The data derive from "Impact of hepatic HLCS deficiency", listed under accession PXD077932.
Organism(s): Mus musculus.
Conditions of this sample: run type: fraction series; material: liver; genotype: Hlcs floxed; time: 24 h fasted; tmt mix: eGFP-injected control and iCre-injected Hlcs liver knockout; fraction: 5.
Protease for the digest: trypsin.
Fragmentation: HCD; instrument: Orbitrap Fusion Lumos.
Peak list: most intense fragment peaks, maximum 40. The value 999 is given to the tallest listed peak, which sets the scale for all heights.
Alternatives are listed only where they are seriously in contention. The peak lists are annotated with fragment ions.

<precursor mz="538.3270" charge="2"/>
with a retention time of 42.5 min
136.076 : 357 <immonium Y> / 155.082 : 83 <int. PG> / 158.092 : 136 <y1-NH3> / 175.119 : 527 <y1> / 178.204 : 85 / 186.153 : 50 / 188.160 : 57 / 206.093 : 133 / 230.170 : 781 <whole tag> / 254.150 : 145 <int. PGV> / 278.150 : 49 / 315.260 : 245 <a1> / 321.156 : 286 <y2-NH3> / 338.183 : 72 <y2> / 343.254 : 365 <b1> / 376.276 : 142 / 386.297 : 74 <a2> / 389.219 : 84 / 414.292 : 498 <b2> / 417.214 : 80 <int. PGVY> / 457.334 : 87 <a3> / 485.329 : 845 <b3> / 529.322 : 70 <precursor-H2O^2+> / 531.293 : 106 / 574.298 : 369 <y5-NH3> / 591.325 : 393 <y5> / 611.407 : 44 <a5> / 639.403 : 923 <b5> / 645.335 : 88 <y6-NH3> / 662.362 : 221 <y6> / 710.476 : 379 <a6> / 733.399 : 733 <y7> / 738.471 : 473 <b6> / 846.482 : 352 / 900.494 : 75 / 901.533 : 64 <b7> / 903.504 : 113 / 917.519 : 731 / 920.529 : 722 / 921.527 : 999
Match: (tmt)-LAAPGVYR (firm)
Formula: C47[13C]4H83N12[15N]O12 | Monoisotopic mass: 1074.6389 Da | Mass error: +0.5 ppm | Share of listed intensity explained: 69% | Bonds covered: 6 of 7 | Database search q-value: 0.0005 | Protein match: Acyl-coenzyme A synthetase ACSM1, mitochondrial (Acsm1, Q91VA0) | Protein positions: 311-318 | Precursor neutral mass: 1074.639 Da | Cleavage: one end was not made by the enzyme